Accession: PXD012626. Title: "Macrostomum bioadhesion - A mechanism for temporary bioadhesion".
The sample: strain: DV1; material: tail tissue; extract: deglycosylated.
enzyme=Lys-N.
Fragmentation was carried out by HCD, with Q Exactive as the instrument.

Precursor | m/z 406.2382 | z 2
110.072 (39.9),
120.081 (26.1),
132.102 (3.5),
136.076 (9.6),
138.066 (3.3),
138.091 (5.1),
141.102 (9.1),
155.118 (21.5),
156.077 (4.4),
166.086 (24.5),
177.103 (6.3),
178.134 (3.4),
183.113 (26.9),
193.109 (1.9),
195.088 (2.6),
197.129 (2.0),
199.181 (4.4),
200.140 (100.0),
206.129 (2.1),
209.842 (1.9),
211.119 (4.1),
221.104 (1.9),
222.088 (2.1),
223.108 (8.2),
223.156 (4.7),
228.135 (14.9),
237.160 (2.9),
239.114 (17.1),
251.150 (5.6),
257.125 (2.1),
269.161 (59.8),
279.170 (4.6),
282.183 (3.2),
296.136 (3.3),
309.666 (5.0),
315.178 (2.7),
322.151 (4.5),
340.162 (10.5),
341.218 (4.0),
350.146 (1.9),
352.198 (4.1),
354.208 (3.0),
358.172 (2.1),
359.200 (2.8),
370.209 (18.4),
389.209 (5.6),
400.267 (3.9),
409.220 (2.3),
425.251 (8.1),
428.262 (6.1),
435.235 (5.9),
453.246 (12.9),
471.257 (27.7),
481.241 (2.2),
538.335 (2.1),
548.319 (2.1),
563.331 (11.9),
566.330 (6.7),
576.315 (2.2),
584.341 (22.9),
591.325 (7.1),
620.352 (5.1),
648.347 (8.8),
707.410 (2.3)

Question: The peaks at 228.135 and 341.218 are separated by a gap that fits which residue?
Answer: The spacing of 113.083 matches leucine or isoleucine (L/I), whose residue mass is 113.084.

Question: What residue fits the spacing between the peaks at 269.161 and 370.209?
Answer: With a residue mass of 101.048, threonine (T) matches the gap of 101.048.

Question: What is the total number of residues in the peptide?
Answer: Residue count: 7.

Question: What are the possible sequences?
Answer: NLLTTHI, probability 99%

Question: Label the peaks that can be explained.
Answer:
| m/z | ion |
|---|---|
| 132.102 | y1 |
| 269.161 | y2 |
| 370.209 | y3 |
| 471.257 | y4 |
| 584.341 | y5 |
| 228.135 | b2 |
| 341.218 | b3 |
| 251.150 | y2-H2O |
| 352.198 | y3-H2O |
| 453.246 | y4-H2O |
| 566.330 | y5-H2O |
| 200.140 | a2 |
| 211.119 | internal-TH-CO |
| 221.104 | internal-TH-H2O |
| 239.114 | internal-TH |
| 322.151 | internal-TTH-H2O |
| 340.162 | internal-TTH |
| 110.072 | imm. H |

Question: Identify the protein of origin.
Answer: WSC domain-containing protein (BOX15_Mlig011934g4, A0A267GGD4), residues 164 to 170; number of other genes with the same peptide: 1.

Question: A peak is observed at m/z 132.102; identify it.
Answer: mz=132.102; ion=y1; description=the last residue (I), charge 1+

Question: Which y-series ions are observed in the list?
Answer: y1, y2, y3, y4 and y5.

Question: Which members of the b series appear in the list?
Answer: b2 and b3.